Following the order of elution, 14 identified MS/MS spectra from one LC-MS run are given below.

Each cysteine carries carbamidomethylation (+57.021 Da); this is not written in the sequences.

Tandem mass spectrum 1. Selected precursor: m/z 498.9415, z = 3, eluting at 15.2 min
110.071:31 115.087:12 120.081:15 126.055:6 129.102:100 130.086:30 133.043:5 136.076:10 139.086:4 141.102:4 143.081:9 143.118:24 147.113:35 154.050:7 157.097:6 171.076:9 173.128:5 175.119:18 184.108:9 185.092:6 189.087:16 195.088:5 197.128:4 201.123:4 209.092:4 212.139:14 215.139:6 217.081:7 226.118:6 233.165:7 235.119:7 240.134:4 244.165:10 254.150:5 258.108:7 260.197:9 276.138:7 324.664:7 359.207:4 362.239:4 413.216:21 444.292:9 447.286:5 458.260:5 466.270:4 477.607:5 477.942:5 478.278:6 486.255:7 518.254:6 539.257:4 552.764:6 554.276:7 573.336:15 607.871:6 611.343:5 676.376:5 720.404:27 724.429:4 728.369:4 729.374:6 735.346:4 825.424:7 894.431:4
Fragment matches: 147.113 is y_1 +K | 260.197 is y_2 +I | 217.081 is b_2 +SE | 539.257 is b_5 +KGH | 518.254 is b_9²⁺ | 129.102 is y_1-H2O | 130.086 is y_1-NH3 | 552.764 is b_10-H2O²⁺ | 189.087 is a_2 | 477.607 is precursor-CH4SO³⁺ | 110.071 is Imm-H | 477.942 is precursor-CH4SO³⁺+i | 478.278 is precursor-CH4SO³⁺+2i
Peptide matches:
* SEKGHHM(+15.99)LVSIIK, probability 0.90
Modifications: oxidation on M7
Molecular formula: C65H111N19O19S
Calculated mass: 1493.8024 Da
Protein's organism: Aliivibrio salmonicida
Measured neutral mass: 1493.803 Da

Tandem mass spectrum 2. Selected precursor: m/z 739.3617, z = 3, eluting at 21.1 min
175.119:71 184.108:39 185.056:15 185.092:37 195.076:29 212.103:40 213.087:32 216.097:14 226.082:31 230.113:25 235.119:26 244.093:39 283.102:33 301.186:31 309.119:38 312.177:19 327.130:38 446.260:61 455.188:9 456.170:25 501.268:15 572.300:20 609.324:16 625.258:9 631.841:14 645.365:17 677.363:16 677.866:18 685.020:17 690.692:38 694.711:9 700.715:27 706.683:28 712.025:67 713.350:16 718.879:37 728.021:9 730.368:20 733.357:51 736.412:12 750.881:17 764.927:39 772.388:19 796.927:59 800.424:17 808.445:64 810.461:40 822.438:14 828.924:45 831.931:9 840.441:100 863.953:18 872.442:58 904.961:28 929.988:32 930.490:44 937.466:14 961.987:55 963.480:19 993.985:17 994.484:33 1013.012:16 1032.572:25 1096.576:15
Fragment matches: 175.119 is y_1 +R | 312.177 is y_2 +H | 572.300 is y_4 +LM(+15.99) | 1096.576 is y_8 | 677.363 is y_10²⁺ +TR | 750.881 is y_11²⁺ +M(+15.99) | 828.924 is y_13²⁺ +GV | 872.442 is y_14²⁺ +S | 993.985 is y_16²⁺ +NE | 230.113 is b_2 +QT | 822.438 is y_6-CH4SO | 1032.572 is y_8-CH4SO | 645.365 is y_10-CH4SO²⁺ | 718.879 is y_11-CH4SO²⁺ | 796.927 is y_13-CH4SO²⁺ | 840.441 is y_14-CH4SO²⁺ | 961.987 is y_16-CH4SO²⁺ | 212.103 is b_2-H2O | 213.087 is b_2-NH3 | 327.130 is b_3-NH3 | 455.188 is b_4-H2O | 456.170 is b_4-NH3 | 733.357 is precursor-H2O³⁺ | 677.866 is y_10²⁺+i | 994.484 is y_16²⁺+i
Peptide matches:
* QTNESGVM(+15.99)TRPIWQLM(+15.99)HR, probability 0.99
Modifications: oxidation on M8 and oxidation on M16
Molecular formula: C93H150N30O29S2
Calculated mass: 2215.0626 Da
Protein's organism: Aliivibrio salmonicida
Measured neutral mass: 2215.063 Da

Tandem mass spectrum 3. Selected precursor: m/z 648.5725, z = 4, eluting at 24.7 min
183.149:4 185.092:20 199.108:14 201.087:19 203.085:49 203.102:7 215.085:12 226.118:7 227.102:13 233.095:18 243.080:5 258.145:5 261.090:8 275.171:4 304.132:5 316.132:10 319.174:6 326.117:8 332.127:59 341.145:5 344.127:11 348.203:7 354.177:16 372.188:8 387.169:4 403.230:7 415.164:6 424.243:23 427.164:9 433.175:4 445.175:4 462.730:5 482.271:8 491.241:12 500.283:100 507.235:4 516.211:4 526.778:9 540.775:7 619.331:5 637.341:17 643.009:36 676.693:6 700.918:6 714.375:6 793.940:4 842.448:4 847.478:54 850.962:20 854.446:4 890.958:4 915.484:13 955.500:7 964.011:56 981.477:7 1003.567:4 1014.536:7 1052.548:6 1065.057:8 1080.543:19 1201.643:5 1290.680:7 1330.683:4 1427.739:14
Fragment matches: 275.171 is y_2 +QK | 403.230 is y_4 +GA | 500.283 is y_5 +P | 637.341 is y_6 +H | 319.174 is y_6²⁺ | 847.478 is y_8 +PL | 424.243 is y_8²⁺ | 1003.567 is y_10 +GV | 793.940 is y_15²⁺ | 850.962 is y_16²⁺ +N | 915.484 is y_17²⁺ +E | 964.011 is y_18²⁺ +P | 643.009 is y_18³⁺ | 1014.536 is y_19²⁺ +T | 676.693 is y_19³⁺ | 1065.057 is y_20²⁺ +T | 203.085 is b_2 +MA | 332.127 is b_3 +E | 258.145 is y_2-NH3 | 842.448 is y_16-NH3²⁺ | 955.500 is y_18-NH3²⁺ | 304.132 is a_3 | 185.092 is internal TT-H2O | 199.108 is internal TP | 201.087 is internal AE | 203.102 is internal TT | 215.085 is internal MT-H2O | 226.118 is internal PGA | 227.102 is internal PE | 233.095 is internal MT | 243.080 is internal EM-H2O | 261.090 is internal EM | 341.145 is internal PEN | 348.203 is internal PLH | 354.177 is internal PGAQ | 433.175 is internal AEMT
Peptide matches:
* MAEMTTPENADRLQGVPLHPGAQK, probability 0.99
Modifications: none
Molecular formula: C109H179N33O36S2
Calculated mass: 2590.2632 Da
Protein's organism: Aliivibrio salmonicida
Measured neutral mass: 2590.261 Da

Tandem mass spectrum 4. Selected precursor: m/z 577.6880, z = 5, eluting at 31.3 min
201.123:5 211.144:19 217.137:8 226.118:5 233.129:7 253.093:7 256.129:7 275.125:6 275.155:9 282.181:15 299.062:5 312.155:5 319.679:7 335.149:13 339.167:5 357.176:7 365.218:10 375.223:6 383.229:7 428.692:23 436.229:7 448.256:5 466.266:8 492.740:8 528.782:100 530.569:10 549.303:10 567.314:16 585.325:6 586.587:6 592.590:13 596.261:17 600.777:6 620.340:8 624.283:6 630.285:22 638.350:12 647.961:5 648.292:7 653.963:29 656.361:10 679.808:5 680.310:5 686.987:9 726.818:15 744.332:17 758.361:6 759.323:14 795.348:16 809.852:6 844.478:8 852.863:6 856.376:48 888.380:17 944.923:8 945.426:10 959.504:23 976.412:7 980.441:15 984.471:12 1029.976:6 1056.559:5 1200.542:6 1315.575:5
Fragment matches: 436.229 is y_3 +FNR | 596.261 is y_4 +C | 759.323 is y_5 +Y | 856.376 is y_6 +P | 428.692 is y_6²⁺ | 984.471 is y_7 +K | 492.740 is y_7²⁺ | 1200.542 is y_9 +TD | 600.777 is y_9²⁺ | 1315.575 is y_10 +D | 726.818 is y_11²⁺ +H | 795.348 is y_12²⁺ +H | 530.569 is y_12³⁺ | 852.863 is y_13²⁺ +D | 888.380 is y_14²⁺ +A | 592.590 is y_14³⁺ | 944.923 is y_15²⁺ +L | 630.285 is y_15³⁺ | 980.441 is y_16²⁺ +A | 653.963 is y_16³⁺ | 1029.976 is y_17²⁺ +V | 686.987 is y_17³⁺ | 211.144 is internal IP | 253.093 is internal DH | 275.125 is internal HH | 282.181 is internal PIA | 383.229 is internal PIAT | 585.325 is internal PIATTT | 945.426 is y_15²⁺+i
Peptide matches:
* GIPIATTTAVALADHHDTDKPYCFNR, probability 0.99
Modifications: only the fixed ones
Molecular formula: C126H194N36O40S
Calculated mass: 2883.3974 Da
Protein's organism: Aliivibrio salmonicida
Measured neutral mass: 2883.404 Da

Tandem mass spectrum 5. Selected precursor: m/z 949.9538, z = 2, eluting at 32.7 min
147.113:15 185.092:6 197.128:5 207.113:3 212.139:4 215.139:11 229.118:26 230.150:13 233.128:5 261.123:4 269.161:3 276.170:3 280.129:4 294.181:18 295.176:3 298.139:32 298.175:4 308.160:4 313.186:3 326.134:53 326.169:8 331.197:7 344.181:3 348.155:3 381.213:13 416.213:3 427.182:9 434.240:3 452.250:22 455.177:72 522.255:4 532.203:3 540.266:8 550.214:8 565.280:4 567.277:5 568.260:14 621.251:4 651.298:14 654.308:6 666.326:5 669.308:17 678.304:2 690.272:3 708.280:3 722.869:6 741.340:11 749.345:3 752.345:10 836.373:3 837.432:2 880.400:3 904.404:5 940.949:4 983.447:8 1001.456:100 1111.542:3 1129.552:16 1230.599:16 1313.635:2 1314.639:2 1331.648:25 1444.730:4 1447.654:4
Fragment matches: 147.113 is y_1 +K | 294.181 is y_2 +F | 381.213 is y_3 +S | 452.250 is y_4 +A | 567.277 is y_5 +D | 654.308 is y_6 +S | 741.340 is y_7 +S | 904.404 is y_8 +Y | 1001.456 is y_9 +P | 1129.552 is y_10 +K | 565.280 is y_10²⁺ | 1230.599 is y_11 +T | 1331.648 is y_12 +T | 666.326 is y_12²⁺ | 1444.730 is y_13 +I | 722.869 is y_13²⁺ | 326.134 is b_3 +(-17.03)-QDV | 455.177 is b_4 +E | 568.260 is b_5 +I | 669.308 is b_6 +T | 1447.654 is b_13 | 276.170 is y_2-H2O | 434.240 is y_4-H2O | 983.447 is y_9-H2O | 1111.542 is y_10-H2O | 1313.635 is y_12-H2O | 651.298 is b_6-H2O | 752.345 is b_7-H2O | 298.139 is a_3 | 427.182 is a_4 | 540.266 is a_5 | 940.949 is precursor-H2O²⁺ | 197.128 is internal IT-H2O | 212.139 is internal TK-H2O | 215.139 is internal IT | 229.118 is internal VE | 230.150 is internal TK | 233.128 is internal PY-CO | 261.123 is internal PY | 313.186 is internal TTK-H2O | 326.169 is internal EIT-H2O | 331.197 is internal TTK | 344.181 is internal EIT | 348.155 is internal PYS | 550.214 is internal PYSSD | 621.251 is internal PYSSDA | 1314.639 is y_12-H2O+i
Peptide matches:
* (-17.03)-QDVEITTKPYSSDASFK, probability 0.99
Modifications: cyclisation to pyroglutamate on the N-terminus
Molecular formula: C84H127N19O31
Calculated mass: 1897.8945 Da
Protein's organism: Aliivibrio salmonicida
Measured neutral mass: 1897.893 Da

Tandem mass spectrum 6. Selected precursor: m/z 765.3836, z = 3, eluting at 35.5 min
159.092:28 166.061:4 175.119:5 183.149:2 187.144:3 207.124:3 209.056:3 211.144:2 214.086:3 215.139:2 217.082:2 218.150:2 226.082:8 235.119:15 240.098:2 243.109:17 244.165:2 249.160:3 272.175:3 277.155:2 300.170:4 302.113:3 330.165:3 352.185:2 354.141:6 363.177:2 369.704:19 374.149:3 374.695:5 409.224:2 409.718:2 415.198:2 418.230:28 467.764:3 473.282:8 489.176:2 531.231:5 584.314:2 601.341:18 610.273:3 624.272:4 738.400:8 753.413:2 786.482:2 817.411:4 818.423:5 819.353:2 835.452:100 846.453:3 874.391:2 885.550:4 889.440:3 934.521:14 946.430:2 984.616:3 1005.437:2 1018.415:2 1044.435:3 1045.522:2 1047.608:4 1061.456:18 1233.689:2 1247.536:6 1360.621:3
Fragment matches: 175.119 is y_1 +R | 473.282 is y_4 +ANL | 601.341 is y_5 +Q | 738.400 is y_6 +H | 369.704 is y_6²⁺ | 835.452 is y_7 +P | 418.230 is y_7²⁺ | 934.521 is y_8 +V | 467.764 is y_8²⁺ | 1047.608 is y_9 +L | 1233.689 is y_10 +W | 243.109 is b_2 +NQ | 374.149 is b_3 +M | 489.176 is b_4 +D | 946.430 is b_8 | 1061.456 is b_9 +D | 531.231 is b_9²⁺ | 1247.536 is b_10 +W | 624.272 is b_10²⁺ | 1360.621 is b_11 +L | 584.314 is y_5-NH3 | 818.423 is y_7-NH3 | 409.718 is y_7-NH3²⁺ | 226.082 is b_2-NH3 | 1044.435 is b_9-NH3 | 207.124 is internal PH-CO | 217.082 is internal SE | 235.119 is internal PH | 272.175 is internal WL-CO | 300.170 is internal WL | 302.113 is internal DW | 330.165 is internal SEL | 363.177 is internal PHQ | 415.198 is internal LDW | 159.092 is Imm-W
Peptide matches:
* NQMDKSELDWLVPHQANLR, probability 0.99
Modifications: none
Molecular formula: C99H156N30O31S
Calculated mass: 2293.1273 Da
Protein's organism: Aliivibrio salmonicida
Measured neutral mass: 2293.129 Da

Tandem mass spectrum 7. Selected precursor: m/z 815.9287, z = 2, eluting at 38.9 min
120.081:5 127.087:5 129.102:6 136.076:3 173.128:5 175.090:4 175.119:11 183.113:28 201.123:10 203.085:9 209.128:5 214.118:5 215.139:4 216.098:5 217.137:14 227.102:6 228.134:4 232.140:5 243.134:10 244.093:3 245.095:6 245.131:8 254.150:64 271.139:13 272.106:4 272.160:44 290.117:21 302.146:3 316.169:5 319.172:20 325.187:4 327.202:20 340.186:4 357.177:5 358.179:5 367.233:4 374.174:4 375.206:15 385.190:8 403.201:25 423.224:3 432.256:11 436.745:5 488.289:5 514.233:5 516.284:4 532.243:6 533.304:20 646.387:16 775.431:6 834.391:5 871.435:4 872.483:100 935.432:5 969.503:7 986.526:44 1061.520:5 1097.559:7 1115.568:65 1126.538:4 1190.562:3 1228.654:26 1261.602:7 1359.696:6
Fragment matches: 175.119 is y_1 +R | 232.140 is y_2 +G | 319.172 is y_3 +S | 432.256 is y_4 +I | 533.304 is y_5 +T | 646.387 is y_6 +L | 775.431 is y_7 +E | 872.483 is y_8 +P | 436.745 is y_8²⁺ | 986.526 is y_9 +N | 1115.568 is y_10 +E | 1228.654 is y_11 +I | 1359.696 is y_12 +M | 201.123 is b_2 +LS | 272.160 is b_3 +A | 403.201 is b_4 +M | 516.284 is b_5 +I | 302.146 is y_3-NH3 | 969.503 is y_9-NH3 | 1097.559 is y_10-H2O | 183.113 is b_2-H2O | 254.150 is b_3-H2O | 385.190 is b_4-H2O | 173.128 is a_2 | 375.206 is a_4 | 488.289 is a_5 | 175.090 is internal AM-CO | 203.085 is internal AM | 215.139 is internal LT | 216.098 is internal EN-CO | 217.137 is internal MI-CO | 227.102 is internal PE | 243.134 is internal IE | 244.093 is internal EN | 245.131 is internal MI | 272.106 is internal SAM-H2O | 290.117 is internal SAM | 316.169 is internal AMI | 340.186 is internal PEL | 357.177 is internal IEN | 374.174 is internal MIE
Peptide matches:
* LSAMIENPELTISGR, probability 0.99
Modifications: none
Molecular formula: C69H119N19O24S
Calculated mass: 1629.8396 Da
Protein's organism: Aliivibrio salmonicida
Measured neutral mass: 1629.843 Da

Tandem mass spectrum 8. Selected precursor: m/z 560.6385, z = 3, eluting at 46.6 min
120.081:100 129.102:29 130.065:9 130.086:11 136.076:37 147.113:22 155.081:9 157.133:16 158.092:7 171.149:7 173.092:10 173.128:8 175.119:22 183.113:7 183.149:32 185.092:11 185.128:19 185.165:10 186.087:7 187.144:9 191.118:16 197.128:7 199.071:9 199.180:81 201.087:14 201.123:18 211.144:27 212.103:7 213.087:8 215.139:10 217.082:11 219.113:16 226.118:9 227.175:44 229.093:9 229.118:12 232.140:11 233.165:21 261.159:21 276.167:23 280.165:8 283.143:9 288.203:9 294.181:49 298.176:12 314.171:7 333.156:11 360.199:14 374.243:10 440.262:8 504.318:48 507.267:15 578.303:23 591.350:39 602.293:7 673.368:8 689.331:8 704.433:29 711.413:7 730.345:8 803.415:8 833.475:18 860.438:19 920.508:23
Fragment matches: 147.113 is y_1 +K | 294.181 is y_2 +F | 504.318 is y_4 +PI | 591.350 is y_5 +S | 704.433 is y_6 +I | 833.475 is y_7 +E | 920.508 is y_8 +S | 227.175 is b_2 +IL | 374.243 is b_3 +F | 673.368 is b_6 +ANN | 129.102 is y_1-H2O | 130.086 is y_1-NH3 | 199.180 is a_2 | 158.092 is internal AN-CO | 173.128 is internal IS-CO | 183.113 is internal IS-H2O | 183.149 is internal PI-CO | 185.092 is internal SP | 186.087 is internal AN | 191.118 is internal FA-CO | 199.071 is internal SE-H2O | 201.123 is internal IS | 211.144 is internal PI | 217.082 is internal SE | 219.113 is internal FA | 229.093 is internal NN | 233.165 is internal LF-CO | 261.159 is internal LF | 280.165 is internal ISP-H2O | 298.176 is internal ISP | 333.156 is internal FAN | 120.081 is Imm-F
Peptide matches:
* ILFANNSSEISPIFK, probability 0.99
Modifications: none
Molecular formula: C78H122N18O23
Calculated mass: 1678.8930 Da
Protein's organism: Aliivibrio salmonicida
Measured neutral mass: 1678.894 Da

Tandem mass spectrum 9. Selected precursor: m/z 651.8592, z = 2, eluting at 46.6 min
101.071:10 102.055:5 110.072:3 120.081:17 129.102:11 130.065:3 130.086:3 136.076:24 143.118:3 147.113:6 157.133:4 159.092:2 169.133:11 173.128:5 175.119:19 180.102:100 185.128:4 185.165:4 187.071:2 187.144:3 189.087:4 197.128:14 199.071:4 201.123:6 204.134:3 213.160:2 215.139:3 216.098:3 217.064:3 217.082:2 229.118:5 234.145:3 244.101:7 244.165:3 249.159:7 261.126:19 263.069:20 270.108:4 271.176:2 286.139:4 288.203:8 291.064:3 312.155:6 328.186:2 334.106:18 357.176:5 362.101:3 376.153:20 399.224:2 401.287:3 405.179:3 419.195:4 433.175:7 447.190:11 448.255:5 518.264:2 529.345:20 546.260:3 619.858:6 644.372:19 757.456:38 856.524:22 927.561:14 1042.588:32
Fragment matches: 175.119 is y_1 +R | 288.203 is y_2 +L | 401.287 is y_3 +L | 529.345 is y_4 +Q | 644.372 is y_5 +D | 757.456 is y_6 +I | 856.524 is y_7 +V | 927.561 is y_8 +A | 1042.588 is y_9 +D | 261.126 is b_2 +IM(+15.99) | 376.153 is b_3 +D | 447.190 is b_4 +A | 546.260 is b_5 +V | 271.176 is y_2-NH3 | 197.128 is b_2-CH4SO | 312.155 is b_3-CH4SO | 419.195 is a_4 | 518.264 is a_5 | 619.858 is precursor-CH4SO²⁺ | 286.139 is internal DAV | 328.186 is internal VID | 334.106 is internal M(+15.99)DA | 357.176 is internal IDQ | 399.224 is internal DAVI | 433.175 is internal M(+15.99)DAV | 101.071 is Imm-Q
Peptide matches:
* IM(+15.99)DAVIDQLLR, probability 0.99
Modifications: oxidation on M2
Molecular formula: C56H99N15O18S
Calculated mass: 1301.7013 Da
Protein's organism: Aliivibrio salmonicida
Measured neutral mass: 1301.704 Da

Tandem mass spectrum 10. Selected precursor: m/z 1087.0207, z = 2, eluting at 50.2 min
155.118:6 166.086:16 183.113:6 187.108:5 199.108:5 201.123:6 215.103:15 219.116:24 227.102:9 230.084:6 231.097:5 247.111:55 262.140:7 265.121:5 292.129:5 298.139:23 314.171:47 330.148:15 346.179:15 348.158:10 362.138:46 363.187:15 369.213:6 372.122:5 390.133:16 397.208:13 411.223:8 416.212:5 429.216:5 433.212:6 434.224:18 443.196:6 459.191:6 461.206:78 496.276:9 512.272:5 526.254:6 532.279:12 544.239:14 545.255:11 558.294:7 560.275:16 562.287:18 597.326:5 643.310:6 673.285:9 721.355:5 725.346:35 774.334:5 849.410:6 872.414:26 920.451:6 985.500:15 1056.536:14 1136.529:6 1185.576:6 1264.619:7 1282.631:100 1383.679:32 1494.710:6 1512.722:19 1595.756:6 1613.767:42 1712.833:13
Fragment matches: 262.140 is y_2 +DK | 363.187 is y_3 +T | 434.224 is y_4 +A | 562.287 is y_5 +Q | 725.346 is y_6 +Y | 872.414 is y_7 +F | 985.500 is y_8 +L | 1056.536 is y_9 +A | 1185.576 is y_10 +E | 1282.631 is y_11 +P | 1383.679 is y_12 +T | 1512.722 is y_13 +E | 1613.767 is y_14 +T | 1712.833 is y_15 +V | 215.103 is b_2 +VD | 314.171 is b_3 +V | 461.206 is b_4 +M(+15.99) | 560.275 is b_5 +V | 416.212 is y_4-H2O | 545.255 is y_5-NH3 | 1264.619 is y_11-H2O | 1494.710 is y_13-H2O | 1595.756 is y_14-H2O | 397.208 is b_4-CH4SO | 443.196 is b_4-H2O | 496.276 is b_5-CH4SO | 597.326 is b_6-CH4SO | 643.310 is b_6-H2O | 187.108 is a_2 | 433.212 is a_4 | 532.279 is a_5 | 183.113 is internal VT-H2O | 199.108 is internal TP | 201.123 is internal VT | 219.116 is internal VM(+15.99)-CO | 227.102 is internal PE | 231.097 is internal TE | 247.111 is internal VM(+15.99) | 292.129 is internal YQ | 298.139 is internal PEA | 330.148 is internal M(+15.99)VT-H2O | 346.179 is internal VM(+15.99)V | 348.158 is internal M(+15.99)VT | 362.138 is internal DVM(+15.99) | 411.223 is internal PEAL | 558.294 is internal PEALF | 721.355 is internal PEALFY
Peptide matches:
* VDVM(+15.99)VTETPEALFYQATDK, probability 0.99
Modifications: oxidation on M4
Molecular formula: C96H149N21O34S
Calculated mass: 2172.0297 Da
Protein's organism: Aliivibrio salmonicida
Measured neutral mass: 2172.027 Da

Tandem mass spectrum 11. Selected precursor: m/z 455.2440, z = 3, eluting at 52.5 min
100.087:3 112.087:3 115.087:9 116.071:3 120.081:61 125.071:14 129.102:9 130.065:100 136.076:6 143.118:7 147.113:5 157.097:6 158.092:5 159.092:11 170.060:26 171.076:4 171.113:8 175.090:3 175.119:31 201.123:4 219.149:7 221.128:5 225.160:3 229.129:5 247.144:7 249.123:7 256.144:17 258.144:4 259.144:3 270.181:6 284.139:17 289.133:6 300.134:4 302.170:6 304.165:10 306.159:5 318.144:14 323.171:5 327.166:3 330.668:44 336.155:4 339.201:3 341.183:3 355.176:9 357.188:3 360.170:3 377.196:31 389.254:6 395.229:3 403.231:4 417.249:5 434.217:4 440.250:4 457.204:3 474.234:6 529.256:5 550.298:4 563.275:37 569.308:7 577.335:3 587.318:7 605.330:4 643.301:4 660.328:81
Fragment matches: 175.119 is y_1 +R | 306.159 is y_2 +M | 377.196 is y_3 +A | 563.275 is y_4 +W | 660.328 is y_5 +P | 330.668 is y_5²⁺ | 157.097 is b_2 +VG | 270.181 is b_3 +L | 605.330 is b_6 +STF | 158.092 is y_1-NH3 | 289.133 is y_2-NH3 | 360.170 is y_3-NH3 | 643.301 is y_5-NH3 | 339.201 is b_4-H2O | 440.250 is b_5-H2O | 587.318 is b_6-H2O | 129.102 is a_2 | 577.335 is a_6 | 143.118 is internal GL-CO | 171.113 is internal GL | 201.123 is internal LS | 219.149 is internal FV-CO | 221.128 is internal TF-CO | 247.144 is internal FV | 249.123 is internal TF | 256.144 is internal PW-CO | 258.144 is internal GLS | 284.139 is internal PW | 302.170 is internal LST | 318.144 is internal STF-H2O | 336.155 is internal STF | 355.176 is internal PWA | 112.087 is Imm-R-NH3 | 120.081 is Imm-F | 159.092 is Imm-W
Peptide matches:
* VGLSTFVPWAMR, probability 0.99
Modifications: none
Molecular formula: C64H98N16O15S
Calculated mass: 1362.7118 Da
Protein's organism: Aliivibrio salmonicida
Measured neutral mass: 1362.710 Da

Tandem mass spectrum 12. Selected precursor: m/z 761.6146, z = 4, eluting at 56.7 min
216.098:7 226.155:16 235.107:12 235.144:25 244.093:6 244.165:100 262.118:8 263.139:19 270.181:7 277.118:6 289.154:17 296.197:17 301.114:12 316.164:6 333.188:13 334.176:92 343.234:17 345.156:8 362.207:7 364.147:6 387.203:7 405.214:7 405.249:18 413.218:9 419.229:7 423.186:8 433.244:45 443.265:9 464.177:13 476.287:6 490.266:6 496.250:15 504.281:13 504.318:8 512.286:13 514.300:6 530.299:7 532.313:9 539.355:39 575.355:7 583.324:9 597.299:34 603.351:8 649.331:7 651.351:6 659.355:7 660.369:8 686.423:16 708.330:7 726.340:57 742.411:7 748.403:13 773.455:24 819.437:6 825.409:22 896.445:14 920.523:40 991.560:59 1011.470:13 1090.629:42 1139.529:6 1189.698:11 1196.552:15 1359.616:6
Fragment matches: 333.188 is y_3 +SAR | 496.250 is y_4 +Y | 597.299 is y_5 +T | 726.340 is y_6 +E | 825.409 is y_7 +V | 896.445 is y_8 +A | 1011.470 is y_9 +D | 1139.529 is y_11 +GA | 1196.552 is y_12 +G | 1359.616 is y_13 +Y | 262.118 is b_2 +FN | 660.369 is b_6 | 316.164 is y_3-NH3 | 708.330 is y_6-H2O | 345.156 is b_3-H2O | 742.411 is b_7-NH3 | 244.093 is internal GAD | 301.114 is internal GEN | 364.147 is internal SFE | 423.186 is internal TYSA | 464.177 is internal YGEN
Peptide matches:
* FNTALLVYGENVSFEYGGADAVETYSAR, probability 0.90
Modifications: none
Molecular formula: C137H199N33O46
Calculated mass: 3042.4247 Da
Protein's organism: Aliivibrio salmonicida
Measured neutral mass: 3042.429 Da
Likely interfering peptide: GIYVVAFSFPVVPK (2+, m/z 761.94): 244.165 is y_2 | 334.176 is b_3 | 343.234 is y_3 | 433.244 is b_4 | 532.313 is b_5 | 539.355 is y_5 | 603.351 is b_6 | 686.423 is y_6 | 773.455 is y_7 | 920.523 is y_8 | 991.560 is y_9 | 1090.629 is y_10 | 1189.698 is y_11

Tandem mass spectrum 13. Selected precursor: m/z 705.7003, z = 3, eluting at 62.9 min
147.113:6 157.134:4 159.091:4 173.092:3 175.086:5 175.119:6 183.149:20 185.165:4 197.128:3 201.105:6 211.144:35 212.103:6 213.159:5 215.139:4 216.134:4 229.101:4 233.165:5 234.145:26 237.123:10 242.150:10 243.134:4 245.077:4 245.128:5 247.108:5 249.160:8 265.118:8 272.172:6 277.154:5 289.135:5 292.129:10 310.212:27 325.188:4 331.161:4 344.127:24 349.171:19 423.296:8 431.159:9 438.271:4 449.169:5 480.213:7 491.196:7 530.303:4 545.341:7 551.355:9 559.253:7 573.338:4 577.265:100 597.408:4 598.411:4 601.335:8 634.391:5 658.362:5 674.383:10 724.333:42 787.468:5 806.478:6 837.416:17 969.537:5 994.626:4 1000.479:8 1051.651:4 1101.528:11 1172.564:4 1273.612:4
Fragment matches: 147.113 is y_1 +K | 234.145 is y_2 +S | 349.171 is y_3 +D | 480.213 is y_4 +M | 577.265 is y_5 +P | 289.135 is y_5²⁺ | 724.333 is y_6 +F | 837.416 is y_7 +L | 1000.479 is y_8 +Y | 1101.528 is y_9 +T | 1172.564 is y_10 +A | 1273.612 is y_11 +T | 292.129 is b_3 +GAY | 601.335 is b_6 +PLV | 216.134 is y_2-H2O | 331.161 is y_3-H2O | 559.253 is y_5-H2O | 573.338 is a_6 | 173.092 is internal TA | 183.149 is internal PL-CO | 185.165 is internal LV-CO | 201.105 is internal PM-CO | 211.144 is internal PL | 213.159 is internal LV | 229.101 is internal PM | 237.123 is internal TY-CO | 242.150 is internal LQ | 245.128 is internal FP | 247.108 is internal TY-H2O | 249.160 is internal YL-CO | 265.118 is internal TY | 277.154 is internal YL | 310.212 is internal PLV | 344.127 is internal PMD | 423.296 is internal PLVL | 431.159 is internal PMDS | 491.196 is internal FPMD | 551.355 is internal PLVLQ
Peptide matches:
* GAYPLVLQTATYLFPMDSK, probability 0.99
Modifications: none
Molecular formula: C99H151N21O28S
Calculated mass: 2114.0758 Da
Protein's organism: Aliivibrio salmonicida
Measured neutral mass: 2114.079 Da

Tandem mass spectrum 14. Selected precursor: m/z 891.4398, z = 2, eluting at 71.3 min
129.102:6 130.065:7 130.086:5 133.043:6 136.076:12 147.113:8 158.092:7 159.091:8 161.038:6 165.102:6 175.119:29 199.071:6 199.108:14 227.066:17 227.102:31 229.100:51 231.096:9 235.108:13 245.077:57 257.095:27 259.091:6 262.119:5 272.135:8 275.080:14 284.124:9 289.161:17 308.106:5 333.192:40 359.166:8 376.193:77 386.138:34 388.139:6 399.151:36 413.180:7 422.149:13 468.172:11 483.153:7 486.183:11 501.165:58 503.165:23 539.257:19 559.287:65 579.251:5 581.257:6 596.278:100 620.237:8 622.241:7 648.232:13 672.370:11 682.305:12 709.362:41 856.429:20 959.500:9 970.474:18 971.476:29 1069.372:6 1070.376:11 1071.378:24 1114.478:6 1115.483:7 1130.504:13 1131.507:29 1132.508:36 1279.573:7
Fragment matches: 147.113 is y_1 +K | 333.192 is y_2 +W | 559.287 is y_4 +PE | 672.370 is y_5 +L | 959.500 is y_7 +TW | 129.102 is y_1-H2O | 130.086 is y_1-NH3 | 159.091 is Imm-W
Peptide matches:
* (-17.03)-QLPEGDSLTWLPEWK, probability 0.90
Modifications: cyclisation to pyroglutamate on the N-terminus
Molecular formula: C84H120N18O25
Calculated mass: 1780.8672 Da
Protein's organism: Aliivibrio salmonicida
Measured neutral mass: 1780.865 Da

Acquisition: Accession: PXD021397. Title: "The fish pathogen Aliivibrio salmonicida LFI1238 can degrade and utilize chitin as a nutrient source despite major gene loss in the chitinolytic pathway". The sample is from Aliivibrio salmonicida LFI1238. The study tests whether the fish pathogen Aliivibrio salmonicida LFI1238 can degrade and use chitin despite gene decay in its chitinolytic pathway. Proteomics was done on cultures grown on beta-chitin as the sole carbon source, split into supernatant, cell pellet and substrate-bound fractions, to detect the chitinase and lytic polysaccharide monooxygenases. Sample conditions: strain: LFI1238; medium: minimal medium with 1% beta-chitin as sole carbon source; time: mid-exponential phase. Digestion was done with trypsin. Mass spectrometer: Q Exactive. Fragmentation method: HCD.